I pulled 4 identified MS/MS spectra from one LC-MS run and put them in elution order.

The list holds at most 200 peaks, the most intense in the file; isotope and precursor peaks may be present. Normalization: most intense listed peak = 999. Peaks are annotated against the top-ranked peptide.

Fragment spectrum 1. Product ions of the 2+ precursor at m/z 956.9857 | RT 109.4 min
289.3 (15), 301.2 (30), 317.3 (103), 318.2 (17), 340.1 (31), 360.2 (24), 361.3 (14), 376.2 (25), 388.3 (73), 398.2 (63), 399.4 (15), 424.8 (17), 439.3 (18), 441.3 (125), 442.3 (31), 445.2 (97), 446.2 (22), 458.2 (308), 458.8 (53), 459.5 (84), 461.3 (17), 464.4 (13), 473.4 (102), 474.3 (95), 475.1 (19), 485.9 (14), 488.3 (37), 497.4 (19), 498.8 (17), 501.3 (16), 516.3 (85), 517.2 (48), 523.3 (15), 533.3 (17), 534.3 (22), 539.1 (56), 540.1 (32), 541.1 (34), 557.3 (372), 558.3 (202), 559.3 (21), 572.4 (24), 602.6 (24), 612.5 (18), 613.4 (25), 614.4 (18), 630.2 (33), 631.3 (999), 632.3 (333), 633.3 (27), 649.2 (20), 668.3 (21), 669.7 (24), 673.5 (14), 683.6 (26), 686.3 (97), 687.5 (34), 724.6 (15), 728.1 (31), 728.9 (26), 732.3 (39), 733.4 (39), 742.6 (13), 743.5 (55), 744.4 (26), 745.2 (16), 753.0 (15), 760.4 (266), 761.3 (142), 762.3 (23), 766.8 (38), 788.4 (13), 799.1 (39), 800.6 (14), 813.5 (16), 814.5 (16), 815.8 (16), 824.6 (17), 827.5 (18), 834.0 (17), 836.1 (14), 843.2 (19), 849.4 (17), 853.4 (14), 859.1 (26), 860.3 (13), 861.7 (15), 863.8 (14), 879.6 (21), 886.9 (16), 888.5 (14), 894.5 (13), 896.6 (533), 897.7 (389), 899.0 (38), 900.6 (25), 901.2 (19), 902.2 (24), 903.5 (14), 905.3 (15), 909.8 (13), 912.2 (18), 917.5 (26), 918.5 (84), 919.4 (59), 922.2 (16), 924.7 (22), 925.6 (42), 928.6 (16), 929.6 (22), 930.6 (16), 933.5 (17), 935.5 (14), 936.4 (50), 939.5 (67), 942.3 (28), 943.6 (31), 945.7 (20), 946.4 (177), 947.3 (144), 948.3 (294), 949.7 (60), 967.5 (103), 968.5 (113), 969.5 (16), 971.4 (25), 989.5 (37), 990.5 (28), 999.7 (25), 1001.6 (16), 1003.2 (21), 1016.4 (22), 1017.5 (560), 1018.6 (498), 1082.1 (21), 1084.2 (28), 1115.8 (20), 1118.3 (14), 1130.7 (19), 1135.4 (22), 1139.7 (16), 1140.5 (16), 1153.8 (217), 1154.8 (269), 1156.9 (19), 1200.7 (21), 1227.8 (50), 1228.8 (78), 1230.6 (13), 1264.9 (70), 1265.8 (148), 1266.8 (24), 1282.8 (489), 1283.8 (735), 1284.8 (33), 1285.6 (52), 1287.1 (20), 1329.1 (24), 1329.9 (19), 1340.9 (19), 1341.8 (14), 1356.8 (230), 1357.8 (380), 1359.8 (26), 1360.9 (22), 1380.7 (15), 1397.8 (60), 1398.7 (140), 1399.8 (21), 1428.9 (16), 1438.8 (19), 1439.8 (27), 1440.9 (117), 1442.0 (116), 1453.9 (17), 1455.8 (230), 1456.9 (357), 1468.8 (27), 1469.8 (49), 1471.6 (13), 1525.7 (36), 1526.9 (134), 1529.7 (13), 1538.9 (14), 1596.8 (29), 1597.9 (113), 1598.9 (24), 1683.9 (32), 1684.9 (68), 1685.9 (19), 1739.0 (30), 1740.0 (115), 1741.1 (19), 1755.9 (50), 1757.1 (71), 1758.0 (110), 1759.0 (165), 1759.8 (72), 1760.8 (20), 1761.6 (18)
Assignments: 458.2 [y4] | 557.3 [y5 +V] | 686.3 [y6 +E] | 896.6 [y8 +PI] | 967.5 [y9 +A] | 1153.8 [y10 +W] | 1282.8 [y11 +E] | 1397.8 [y12 +D] | 1468.8 [y13 +A] | 1525.7 [y14 +G] | 1596.8 [y15 +A] | 317.3 [b1 +(tmt)-S] | 388.3 [b2 +A] | 445.2 [b3 +G] | 516.3 [b4 +A] | 631.3 [b5 +D] | 760.4 [b6 +E] | 946.4 [b7 +W] | 1017.5 [b8 +A] | 1227.8 [b10 +PI] | 1356.8 [b11 +E] | 1455.8 [b12 +V] | 1739.0 [b15 +PGE] | 441.3 [y4-NH3] | 668.3 [y6-H2O] | 879.6 [y8-NH3] | 613.4 [b5-H2O] | 360.2 [a2] | 488.3 [a4] | 918.5 [a7] | 948.3 [prec-H2O++] | 442.3 [y4-NH3 M+1] | 446.2 [b3 M+1] | 632.3 [b5 M+1] | 687.5 [y6 M+1] | 761.3 [b6 M+1] | 897.7 [y8 M+1]
Best match: (tmt)-SAGADEWAPIEVPGER
How sure: 99%
Modifications: a TMT 6/10/11-plex tag on the N-terminus
Matched intensity: 47%
Protein's organism: Paratrimastix pyriformis

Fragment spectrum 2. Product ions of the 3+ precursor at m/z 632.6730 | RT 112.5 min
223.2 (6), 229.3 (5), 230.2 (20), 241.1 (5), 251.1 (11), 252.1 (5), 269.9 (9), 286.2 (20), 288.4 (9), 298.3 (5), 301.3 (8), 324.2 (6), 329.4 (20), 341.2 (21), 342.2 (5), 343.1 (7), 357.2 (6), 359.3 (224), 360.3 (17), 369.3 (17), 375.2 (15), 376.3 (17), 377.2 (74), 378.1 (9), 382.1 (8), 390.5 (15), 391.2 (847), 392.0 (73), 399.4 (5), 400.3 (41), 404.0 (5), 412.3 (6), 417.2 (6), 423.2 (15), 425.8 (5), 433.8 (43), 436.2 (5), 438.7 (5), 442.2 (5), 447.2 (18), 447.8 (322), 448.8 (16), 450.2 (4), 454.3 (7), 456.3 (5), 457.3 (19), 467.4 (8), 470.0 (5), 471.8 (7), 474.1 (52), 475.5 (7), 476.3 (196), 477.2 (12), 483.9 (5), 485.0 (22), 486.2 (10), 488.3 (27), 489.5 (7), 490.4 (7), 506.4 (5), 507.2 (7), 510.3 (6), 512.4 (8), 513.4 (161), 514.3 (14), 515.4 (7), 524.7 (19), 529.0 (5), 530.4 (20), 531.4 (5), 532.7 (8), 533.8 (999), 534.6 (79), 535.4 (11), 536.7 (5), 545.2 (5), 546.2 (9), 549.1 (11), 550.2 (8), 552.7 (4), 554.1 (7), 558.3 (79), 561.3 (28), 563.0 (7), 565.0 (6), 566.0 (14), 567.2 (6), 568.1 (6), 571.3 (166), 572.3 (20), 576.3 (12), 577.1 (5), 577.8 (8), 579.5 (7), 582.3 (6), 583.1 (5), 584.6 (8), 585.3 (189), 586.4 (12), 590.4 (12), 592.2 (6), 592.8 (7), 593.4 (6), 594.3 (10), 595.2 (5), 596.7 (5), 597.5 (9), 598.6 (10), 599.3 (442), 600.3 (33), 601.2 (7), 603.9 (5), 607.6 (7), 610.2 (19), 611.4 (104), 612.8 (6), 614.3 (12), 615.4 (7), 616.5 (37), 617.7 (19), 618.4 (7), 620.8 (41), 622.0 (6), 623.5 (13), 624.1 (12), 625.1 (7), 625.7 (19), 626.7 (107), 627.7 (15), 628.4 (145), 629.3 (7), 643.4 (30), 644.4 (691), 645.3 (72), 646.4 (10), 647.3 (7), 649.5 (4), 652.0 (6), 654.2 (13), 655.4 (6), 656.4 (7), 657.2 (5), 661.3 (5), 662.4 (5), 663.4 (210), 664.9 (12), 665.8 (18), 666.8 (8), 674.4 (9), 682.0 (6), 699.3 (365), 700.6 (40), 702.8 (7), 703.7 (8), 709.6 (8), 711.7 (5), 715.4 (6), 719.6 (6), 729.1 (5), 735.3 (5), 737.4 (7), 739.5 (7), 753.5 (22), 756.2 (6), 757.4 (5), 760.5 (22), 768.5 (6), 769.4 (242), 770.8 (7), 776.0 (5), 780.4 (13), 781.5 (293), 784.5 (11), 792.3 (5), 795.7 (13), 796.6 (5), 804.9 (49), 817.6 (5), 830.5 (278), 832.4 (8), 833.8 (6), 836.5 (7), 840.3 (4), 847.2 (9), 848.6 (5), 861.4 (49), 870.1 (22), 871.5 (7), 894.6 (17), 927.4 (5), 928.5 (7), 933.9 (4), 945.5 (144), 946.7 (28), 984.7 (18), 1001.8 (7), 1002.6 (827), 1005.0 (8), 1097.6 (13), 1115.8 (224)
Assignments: 359.3 [y3 +ALR] | 571.3 [y5 +PD] | 286.2 [y5++] | 628.4 [y6 +G] | 699.3 [y7 +A] | 830.5 [y8 +M] | 945.5 [y9 +D] | 1002.6 [y10 +G] | 1115.8 [y11 +I] | 558.3 [y11++] | 400.3 [b2 +(tmt)-VA] | 513.4 [b3 +L] | 644.4 [b4 +M] | 781.5 [b5 +H] | 391.2 [b5++] | 447.8 [b6++ +I] | 476.3 [b7++ +G] | 533.8 [b8++ +D] | 599.3 [b9++ +M] | 663.4 [b11++ +AG] | 769.4 [b13++ +PD] | 804.9 [b14++ +A] | 861.4 [b15++ +L] | 611.4 [y6-NH3] | 760.5 [b13-H2O++] | 616.5 [a4] | 753.5 [a5] | 360.3 [y3 M+1] | 514.3 [b3 M+1] | 572.3 [y5 M+1] | 629.3 [y6 M+1] | 645.3 [b4 M+1]
Best match: (tmt)-VALMHIGDMAGPDALR
How sure: 99%
Modifications: a TMT 6/10/11-plex tag on the N-terminus
Matched intensity: 77%
Protein's organism: Paratrimastix pyriformis

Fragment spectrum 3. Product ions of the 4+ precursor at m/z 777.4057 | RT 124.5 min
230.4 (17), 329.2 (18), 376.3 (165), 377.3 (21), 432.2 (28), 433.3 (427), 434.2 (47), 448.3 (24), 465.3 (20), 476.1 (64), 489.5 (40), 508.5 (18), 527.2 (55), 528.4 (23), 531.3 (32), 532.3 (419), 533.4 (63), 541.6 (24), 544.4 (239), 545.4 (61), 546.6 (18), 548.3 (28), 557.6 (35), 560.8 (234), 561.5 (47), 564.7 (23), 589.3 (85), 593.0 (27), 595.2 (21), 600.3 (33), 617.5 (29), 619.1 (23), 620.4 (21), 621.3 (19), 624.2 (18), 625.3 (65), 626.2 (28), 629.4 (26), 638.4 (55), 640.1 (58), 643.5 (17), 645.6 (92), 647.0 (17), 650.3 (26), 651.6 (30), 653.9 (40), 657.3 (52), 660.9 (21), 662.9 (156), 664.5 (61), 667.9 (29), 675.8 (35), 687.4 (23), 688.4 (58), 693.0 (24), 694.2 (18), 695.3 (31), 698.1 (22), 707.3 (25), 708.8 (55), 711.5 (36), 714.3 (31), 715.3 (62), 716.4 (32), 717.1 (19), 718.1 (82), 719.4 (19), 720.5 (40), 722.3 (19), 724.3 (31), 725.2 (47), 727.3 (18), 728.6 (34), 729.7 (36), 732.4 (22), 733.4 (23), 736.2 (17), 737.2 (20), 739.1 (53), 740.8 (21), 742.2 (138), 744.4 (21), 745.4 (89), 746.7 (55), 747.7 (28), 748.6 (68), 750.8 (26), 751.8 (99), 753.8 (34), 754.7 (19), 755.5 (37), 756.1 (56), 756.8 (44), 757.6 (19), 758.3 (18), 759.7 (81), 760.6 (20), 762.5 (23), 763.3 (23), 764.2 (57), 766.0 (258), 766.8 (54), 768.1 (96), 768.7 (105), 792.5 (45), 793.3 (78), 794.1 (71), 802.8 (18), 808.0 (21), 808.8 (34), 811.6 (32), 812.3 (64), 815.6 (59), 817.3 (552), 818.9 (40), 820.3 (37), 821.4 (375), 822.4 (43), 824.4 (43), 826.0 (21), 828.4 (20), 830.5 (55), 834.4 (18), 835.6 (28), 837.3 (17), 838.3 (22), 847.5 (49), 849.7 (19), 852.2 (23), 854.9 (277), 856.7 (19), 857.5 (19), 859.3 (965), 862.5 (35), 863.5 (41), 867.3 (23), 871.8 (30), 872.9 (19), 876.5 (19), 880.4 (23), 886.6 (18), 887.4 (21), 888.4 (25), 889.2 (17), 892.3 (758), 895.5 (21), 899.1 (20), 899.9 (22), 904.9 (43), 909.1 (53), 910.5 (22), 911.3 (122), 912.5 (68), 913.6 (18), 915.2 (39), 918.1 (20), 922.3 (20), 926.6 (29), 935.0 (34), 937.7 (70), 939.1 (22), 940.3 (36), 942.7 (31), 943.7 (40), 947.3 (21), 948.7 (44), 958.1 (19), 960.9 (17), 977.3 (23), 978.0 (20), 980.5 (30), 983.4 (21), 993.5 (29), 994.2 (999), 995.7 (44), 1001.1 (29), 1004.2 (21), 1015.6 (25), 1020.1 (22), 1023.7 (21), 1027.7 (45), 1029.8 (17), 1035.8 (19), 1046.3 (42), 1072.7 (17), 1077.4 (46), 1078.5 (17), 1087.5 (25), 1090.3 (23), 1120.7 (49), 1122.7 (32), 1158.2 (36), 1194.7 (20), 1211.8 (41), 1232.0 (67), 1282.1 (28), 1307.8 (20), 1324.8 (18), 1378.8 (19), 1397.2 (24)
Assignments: 376.3 [y1 +K(tmt)] | 433.3 [y2 +G] | 532.3 [y3 +V] | 645.6 [y4 +I] | 792.5 [y5 +F] | 863.5 [y6 +A] | 1120.7 [y8 +PC(cam)] | 560.8 [y8++] | 994.2 [b16++] | 821.4 [b20+++] | 859.3 [b21+++ +I] | 892.3 [b22+++ +V] | 911.3 [b23+++ +G] | 377.3 [y1 M+1] | 434.2 [y2 M+1] | 533.4 [y3 M+1]
Best match: (tmt)-GQVHADYFHAFGQEGIPC(cam)AFIVGK(tmt)
How sure: 99%
Modifications: a TMT 6/10/11-plex tag on the N-terminus, carbamidomethylation on C18 and a TMT 6/10/11-plex tag on K24
Matched intensity: 39%
Protein's organism: Paratrimastix pyriformis

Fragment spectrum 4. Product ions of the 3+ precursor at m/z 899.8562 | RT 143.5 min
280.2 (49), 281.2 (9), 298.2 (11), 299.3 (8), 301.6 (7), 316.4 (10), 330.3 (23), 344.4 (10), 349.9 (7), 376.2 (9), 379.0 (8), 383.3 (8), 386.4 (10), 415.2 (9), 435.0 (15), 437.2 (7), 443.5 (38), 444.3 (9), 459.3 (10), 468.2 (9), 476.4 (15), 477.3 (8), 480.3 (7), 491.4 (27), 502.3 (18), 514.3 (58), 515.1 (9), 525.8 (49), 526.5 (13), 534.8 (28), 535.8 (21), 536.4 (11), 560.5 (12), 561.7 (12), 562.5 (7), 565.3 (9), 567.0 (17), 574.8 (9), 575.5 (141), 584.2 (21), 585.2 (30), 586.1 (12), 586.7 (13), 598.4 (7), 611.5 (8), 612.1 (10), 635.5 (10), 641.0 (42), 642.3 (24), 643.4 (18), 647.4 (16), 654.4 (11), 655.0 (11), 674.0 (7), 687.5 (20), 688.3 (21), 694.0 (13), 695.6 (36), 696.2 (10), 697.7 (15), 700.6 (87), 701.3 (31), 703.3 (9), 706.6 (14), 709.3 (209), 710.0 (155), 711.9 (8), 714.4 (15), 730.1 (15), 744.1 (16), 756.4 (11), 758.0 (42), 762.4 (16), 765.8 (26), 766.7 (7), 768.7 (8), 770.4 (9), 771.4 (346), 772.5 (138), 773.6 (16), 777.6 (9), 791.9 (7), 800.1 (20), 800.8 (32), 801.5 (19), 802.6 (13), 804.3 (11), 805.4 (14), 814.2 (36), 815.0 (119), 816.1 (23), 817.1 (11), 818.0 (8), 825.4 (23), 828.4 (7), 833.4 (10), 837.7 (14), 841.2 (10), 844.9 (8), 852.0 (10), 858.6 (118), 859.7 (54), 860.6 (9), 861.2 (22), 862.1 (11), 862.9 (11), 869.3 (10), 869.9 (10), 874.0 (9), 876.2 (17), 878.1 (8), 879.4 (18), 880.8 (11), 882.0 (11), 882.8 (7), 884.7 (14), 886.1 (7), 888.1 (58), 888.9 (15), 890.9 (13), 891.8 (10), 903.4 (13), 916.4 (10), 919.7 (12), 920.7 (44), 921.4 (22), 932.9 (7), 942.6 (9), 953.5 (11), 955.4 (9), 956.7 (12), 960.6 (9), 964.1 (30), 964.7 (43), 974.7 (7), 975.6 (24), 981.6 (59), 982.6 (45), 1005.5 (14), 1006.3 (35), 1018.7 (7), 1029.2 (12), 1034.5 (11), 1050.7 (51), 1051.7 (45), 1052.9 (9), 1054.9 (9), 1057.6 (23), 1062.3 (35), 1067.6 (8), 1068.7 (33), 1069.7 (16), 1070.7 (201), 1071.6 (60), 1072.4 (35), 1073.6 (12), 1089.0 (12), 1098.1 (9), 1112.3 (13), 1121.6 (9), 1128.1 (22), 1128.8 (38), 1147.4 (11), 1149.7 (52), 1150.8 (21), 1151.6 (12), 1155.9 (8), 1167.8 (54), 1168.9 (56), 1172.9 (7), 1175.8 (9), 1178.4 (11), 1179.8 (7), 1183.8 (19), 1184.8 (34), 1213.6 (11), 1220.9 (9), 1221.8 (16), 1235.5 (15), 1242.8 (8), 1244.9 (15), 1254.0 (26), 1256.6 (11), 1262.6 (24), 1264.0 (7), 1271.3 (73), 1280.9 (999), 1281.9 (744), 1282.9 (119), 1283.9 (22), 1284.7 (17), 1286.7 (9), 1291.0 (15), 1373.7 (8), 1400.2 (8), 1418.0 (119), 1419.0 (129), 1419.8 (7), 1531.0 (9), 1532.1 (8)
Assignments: 575.5 [y5] | 858.6 [y8 +GLL] | 1070.7 [y10 +PD] | 443.5 [b2 +(tmt)-NV] | 514.3 [b3 +A] | 642.3 [b5 +AG] | 771.4 [b6 +E] | 981.6 [b8 +PI] | 1068.7 [b9 +S] | 1167.8 [b10 +V] | 758.0 [b13++ +LHP] | 815.0 [b14++ +L] | 920.7 [b16++ +PD] | 1062.3 [b19++ +GLL] | 1050.7 [b9-H2O] | 1149.7 [b10-H2O] | 700.6 [b12-H2O++ or y13-H2O++] | 709.3 [y13++ or b12++] | 1280.9 [y12 or b11] | 1418.0 [y13 or b12] | 444.3 [b2 M+1] | 515.1 [b3 M+1] | 772.5 [b6 M+1] | 859.7 [y8 M+1] | 982.6 [b8 M+1] | 1069.7 [b9 M+1] | 1071.6 [y10 M+1]
Best match: (tmt)-NVAAGEPISVLHPLPDGLLVLTSR
How sure: 99%
Modifications: a TMT 6/10/11-plex tag on the N-terminus
Matched intensity: 45%
Protein's organism: Paratrimastix pyriformis

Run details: Species of origin: Paratrimastix pyriformis. The sample: material: cells; tmt channels: differential centrifugation subcellular fractions (LOPIT). Protease: trypsin. Mass spectrometer Orbitrap Fusion, fragmentation CID. MS2 resolution: low (0.5 m/z tolerance).